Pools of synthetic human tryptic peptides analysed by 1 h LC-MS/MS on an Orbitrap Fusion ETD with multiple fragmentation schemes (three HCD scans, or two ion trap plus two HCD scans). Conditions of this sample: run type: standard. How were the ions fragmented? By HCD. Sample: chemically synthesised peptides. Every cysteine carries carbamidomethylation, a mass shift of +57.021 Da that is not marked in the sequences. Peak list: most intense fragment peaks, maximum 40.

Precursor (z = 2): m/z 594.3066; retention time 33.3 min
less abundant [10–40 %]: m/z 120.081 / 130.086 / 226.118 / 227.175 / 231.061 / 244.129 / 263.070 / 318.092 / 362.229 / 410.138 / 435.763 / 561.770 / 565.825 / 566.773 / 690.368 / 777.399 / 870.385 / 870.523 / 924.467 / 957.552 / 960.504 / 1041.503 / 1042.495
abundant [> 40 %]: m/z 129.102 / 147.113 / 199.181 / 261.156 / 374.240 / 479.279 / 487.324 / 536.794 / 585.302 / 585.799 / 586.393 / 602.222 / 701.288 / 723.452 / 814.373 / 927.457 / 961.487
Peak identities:
- y8++, 479.279
- prec-NH3++, 585.799
- prec-H2O++, 585.302
- b7+, 814.373
- y1-H2O+, 129.102
- b6+, 701.288
- y1+, 147.113
- y6+, 723.452
- internal IL-CO, 199.181
- b8+, 927.457
- y9++, 536.794
- y2+, 261.156
- y5+, 586.393
- y3+, 374.240
- y4+, 487.324
- b5+, 602.222
- internal IL, 227.175
- y6++, 362.229
- b9+, 1041.503
- y7++, 435.763
- b3+, 318.092
- b2+, 231.061
- y7+, 870.523
- Imm-F, 120.081
- y1-NH3+, 130.086
- y8+, 957.552
- y2-NH3+, 244.129
Peptide matches:
  DDSFHVILNK, probability 0.99
Molecular formula: C53H82N14O17
Calculated mass: 1186.5982 Da
Precursor mass error: +0.3 ppm
Bonds covered: 9 of 9